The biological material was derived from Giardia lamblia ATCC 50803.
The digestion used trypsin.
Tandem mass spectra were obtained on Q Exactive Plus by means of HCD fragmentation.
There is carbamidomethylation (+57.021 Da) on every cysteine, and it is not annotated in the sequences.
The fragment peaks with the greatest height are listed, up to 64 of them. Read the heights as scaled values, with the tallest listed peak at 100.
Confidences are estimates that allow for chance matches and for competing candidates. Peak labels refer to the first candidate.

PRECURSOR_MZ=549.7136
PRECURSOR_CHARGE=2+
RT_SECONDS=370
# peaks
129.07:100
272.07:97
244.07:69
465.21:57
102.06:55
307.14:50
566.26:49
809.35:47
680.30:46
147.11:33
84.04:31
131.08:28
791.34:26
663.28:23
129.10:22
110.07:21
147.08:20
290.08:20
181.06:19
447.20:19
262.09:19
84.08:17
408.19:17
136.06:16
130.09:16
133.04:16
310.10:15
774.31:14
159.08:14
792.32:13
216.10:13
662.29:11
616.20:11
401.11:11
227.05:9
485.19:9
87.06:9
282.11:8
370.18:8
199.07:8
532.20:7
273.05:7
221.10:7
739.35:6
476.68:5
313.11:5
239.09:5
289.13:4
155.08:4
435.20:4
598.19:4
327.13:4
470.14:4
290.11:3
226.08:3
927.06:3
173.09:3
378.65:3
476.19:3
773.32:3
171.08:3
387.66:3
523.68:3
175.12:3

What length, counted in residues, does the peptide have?
Length: 9 residues.

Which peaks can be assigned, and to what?
y1 = 147.11, y2 = 307.14, y3 = 408.19, y4 = 465.21, y5 = 566.26, y6 = 680.30, y7 = 809.35, y8²⁺ = 485.19, b2 = 290.08, y1-H2O = 129.10, y1-NH3 = 130.09, y2-H2O = 289.13, y2-NH3 = 290.11, y4-H2O = 447.20, y6-H2O = 662.29, y6-NH3 = 663.28, y7-H2O = 791.34, y7-NH3 = 792.32, y8-H2O²⁺ = 476.19, y8-NH3²⁺ = 476.68, b2-H2O = 272.07, b3-H2O = 401.11, b5-H2O = 616.20, a1 = 102.06, a2 = 262.09, TG-CO internal = 131.08, TG internal = 159.08, NT internal = 216.10, imm. E-H2O = 84.04, imm. K-NH3 = 84.08, imm. N = 87.06, imm. C(cam) = 133.04

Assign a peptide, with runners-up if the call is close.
{"ECENTGTCK": "very strong"}

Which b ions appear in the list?
b2.

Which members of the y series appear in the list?
y1, y2, y3, y4, y5, y6, y7 and y8.

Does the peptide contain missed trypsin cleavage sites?
Zero missed sites.